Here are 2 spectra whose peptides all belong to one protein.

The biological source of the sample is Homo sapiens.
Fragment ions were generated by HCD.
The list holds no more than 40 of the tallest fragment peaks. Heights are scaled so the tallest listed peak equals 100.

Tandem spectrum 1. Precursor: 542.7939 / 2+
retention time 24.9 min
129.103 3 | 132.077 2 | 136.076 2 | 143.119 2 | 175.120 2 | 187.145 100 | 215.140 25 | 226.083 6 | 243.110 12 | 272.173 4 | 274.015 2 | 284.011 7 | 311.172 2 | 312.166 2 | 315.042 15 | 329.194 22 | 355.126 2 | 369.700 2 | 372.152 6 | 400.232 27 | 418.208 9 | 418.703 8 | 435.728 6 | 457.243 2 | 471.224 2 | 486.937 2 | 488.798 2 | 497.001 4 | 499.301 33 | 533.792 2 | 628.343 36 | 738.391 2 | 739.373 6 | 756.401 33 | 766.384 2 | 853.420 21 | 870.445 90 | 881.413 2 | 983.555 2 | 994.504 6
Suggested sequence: TLNQEVAGPR
Posterior probability: 99%
Other contenders: none
Labelled peaks: 175.120 -> y1, 272.173 -> y2, 329.194 -> y3, 400.232 -> y4, 499.301 -> y5, 628.343 -> y6, 870.445 -> y8, 435.728 -> y8++, 215.140 -> b2, 457.243 -> b4, 756.401 -> b7, 312.166 -> y3-NH3, 369.700 -> y7-H2O++, 853.420 -> y8-NH3, 311.172 -> b3-H2O, 739.373 -> b7-NH3, 187.145 -> a2, 533.792 -> prec-H2O++, 243.110 -> int NQ, 372.152 -> int NQE, 471.224 -> int NQEV

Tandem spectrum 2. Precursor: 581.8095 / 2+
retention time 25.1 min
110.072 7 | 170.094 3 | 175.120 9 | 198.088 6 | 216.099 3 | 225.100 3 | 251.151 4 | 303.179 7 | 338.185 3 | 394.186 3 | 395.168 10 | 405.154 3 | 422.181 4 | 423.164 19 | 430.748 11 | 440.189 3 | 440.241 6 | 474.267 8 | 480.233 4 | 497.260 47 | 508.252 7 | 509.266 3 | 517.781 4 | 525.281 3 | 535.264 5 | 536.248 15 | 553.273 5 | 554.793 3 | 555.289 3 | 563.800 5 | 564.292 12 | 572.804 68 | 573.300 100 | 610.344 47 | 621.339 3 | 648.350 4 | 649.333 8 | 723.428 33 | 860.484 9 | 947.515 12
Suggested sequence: QSSHLIGHQR
Posterior probability: 99%
Other contenders: none
Labelled peaks: 175.120 -> y1, 303.179 -> y2, 440.241 -> y3, 497.260 -> y4, 610.344 -> y5, 723.428 -> y6, 860.484 -> y7, 430.748 -> y7++, 947.515 -> y8, 474.267 -> y8++, 517.781 -> y9++, 216.099 -> b2, 440.189 -> b4, 553.273 -> b5, 480.233 -> y4-NH3, 509.266 -> y9-NH3++, 198.088 -> b2-H2O, 422.181 -> b4-H2O, 423.164 -> b4-NH3, 535.264 -> b5-H2O, 536.248 -> b5-NH3, 648.350 -> b6-H2O, 649.333 -> b6-NH3, 525.281 -> a5, 572.804 -> prec-H2O++, 573.300 -> prec-NH3++, 225.100 -> int SH, 251.151 -> int HL, 338.185 -> int SHL, 110.072 -> immonium H

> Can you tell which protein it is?
Neurotrophin receptor-interacting factor homolog (ZNF274, Q96GC6).

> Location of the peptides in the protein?
TLNQEVAGPR (115-124), QSSHLIGHQR (630-639).

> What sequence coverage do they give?
The covered part amounts to 20 of 653 residues (3%).